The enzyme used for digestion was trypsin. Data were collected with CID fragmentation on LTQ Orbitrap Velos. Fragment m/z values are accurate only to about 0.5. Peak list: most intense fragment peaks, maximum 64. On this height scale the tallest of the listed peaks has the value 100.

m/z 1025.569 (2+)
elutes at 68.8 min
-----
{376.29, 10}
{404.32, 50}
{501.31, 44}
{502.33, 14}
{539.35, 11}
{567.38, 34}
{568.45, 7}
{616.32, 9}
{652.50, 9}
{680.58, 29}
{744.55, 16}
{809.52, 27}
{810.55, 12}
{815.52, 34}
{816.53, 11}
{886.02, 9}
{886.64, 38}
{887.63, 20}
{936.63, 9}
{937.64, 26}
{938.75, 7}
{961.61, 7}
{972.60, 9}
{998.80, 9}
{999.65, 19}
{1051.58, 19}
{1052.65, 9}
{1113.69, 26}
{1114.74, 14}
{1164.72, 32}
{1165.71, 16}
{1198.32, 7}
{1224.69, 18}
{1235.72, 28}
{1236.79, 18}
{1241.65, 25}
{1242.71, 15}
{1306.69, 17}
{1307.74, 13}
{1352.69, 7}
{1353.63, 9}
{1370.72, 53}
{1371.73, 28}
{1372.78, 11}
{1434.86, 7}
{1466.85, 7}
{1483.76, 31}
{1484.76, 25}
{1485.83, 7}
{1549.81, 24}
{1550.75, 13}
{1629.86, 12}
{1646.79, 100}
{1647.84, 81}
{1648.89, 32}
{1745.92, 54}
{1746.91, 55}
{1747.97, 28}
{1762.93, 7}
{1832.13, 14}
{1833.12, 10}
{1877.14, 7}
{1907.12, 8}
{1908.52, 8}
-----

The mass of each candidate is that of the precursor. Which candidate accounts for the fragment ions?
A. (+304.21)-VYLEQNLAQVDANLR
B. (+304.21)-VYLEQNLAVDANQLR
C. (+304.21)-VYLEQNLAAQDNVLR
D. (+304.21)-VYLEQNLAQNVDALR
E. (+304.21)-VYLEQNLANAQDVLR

Choice C ((+304.21)-VYLEQNLAAQDNVLR).

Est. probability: 0.90
Ions assigned: 501.31 y4+ | 616.32 y5+ | 744.55 y6+ | 815.52 y7+ | 886.64 y8+ | 999.65 y9+ | 1113.69 y10+ | 1241.65 y11+ | 1370.72 y12+ | 1483.76 y13+ | 1646.79 y14+ | 404.32 b1+ | 567.38 b2+ | 680.58 b3+ | 809.52 b4+ | 937.64 b5+ | 1051.58 b6+ | 1164.72 b7+ | 1235.72 b8+ | 1306.69 b9+ | 1434.86 b10+ | 1549.81 b11+ | 1762.93 b13+ | 1224.69 y11-NH3+ | 1352.69 y12-H2O+ | 1353.63 y12-NH3+ | 1466.85 y13-NH3+ | 1629.86 y14-NH3+ | 1745.92 b13-NH3+ | 376.29 a1+ | 539.35 a2+ | 652.50 a3+ | 502.33 y4+ isotope | 568.45 b2+ isotope | 810.55 b4+ isotope | 816.53 y7+ isotope | 887.63 y8+ isotope | 938.75 b5+ isotope | 1052.65 b6+ isotope | 1114.74 y10+ isotope | 1165.71 b7+ isotope | 1236.79 b8+ isotope | 1242.71 y11+ isotope | 1307.74 b9+ isotope | 1371.73 y12+ isotope | 1484.76 y13+ isotope | 1550.75 b11+ isotope | 1647.84 y14+ isotope | 1746.91 b13-NH3+ isotope